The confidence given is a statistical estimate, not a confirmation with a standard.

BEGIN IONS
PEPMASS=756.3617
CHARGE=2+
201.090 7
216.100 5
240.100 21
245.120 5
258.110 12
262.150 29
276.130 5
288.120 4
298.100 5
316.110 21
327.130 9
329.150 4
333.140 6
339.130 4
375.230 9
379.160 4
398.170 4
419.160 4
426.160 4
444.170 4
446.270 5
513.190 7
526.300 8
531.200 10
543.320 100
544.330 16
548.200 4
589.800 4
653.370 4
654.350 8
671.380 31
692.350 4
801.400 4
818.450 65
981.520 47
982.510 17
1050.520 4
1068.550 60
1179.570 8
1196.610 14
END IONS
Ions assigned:
m/z 262.150: y2
m/z 375.230: y3
m/z 446.270: y4
m/z 543.320: y5
m/z 671.380: y6
m/z 818.450: y7
m/z 981.520: y8
m/z 1068.550: y9
m/z 1196.610: y10
m/z 316.110: b3
m/z 444.170: b4
m/z 531.200: b5
m/z 245.120: y2-17
m/z 526.300: y5-17
m/z 653.370: y6-18
m/z 654.350: y6-17
m/z 1050.520: y9-18
m/z 1179.570: y10-17
m/z 589.800: y10-18(2+)
m/z 298.100: b3-18
m/z 426.160: b4-18
m/z 513.190: b5-18
m/z 288.120: a3
m/z 379.160: int. QSY
m/z 398.170: int. SYF
Call: DAEQSYFQPAISR
Confidence in the match: high
Alternatives: none in contention
Modified residues: none | Calculated monoisotopic mass: 1510.7052 Da | Matched intensity: 79% | Bond coverage: 9 of 12 | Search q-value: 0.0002 | Species: Rattus norvegicus | Peptide ends: one end was not made by the enzyme

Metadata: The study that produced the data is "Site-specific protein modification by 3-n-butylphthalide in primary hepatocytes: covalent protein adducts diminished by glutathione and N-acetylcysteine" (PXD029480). The sample was sourced from Rattus norvegicus. The digesting enzyme was trypsin. Source instrument: Q Exactive HF-X.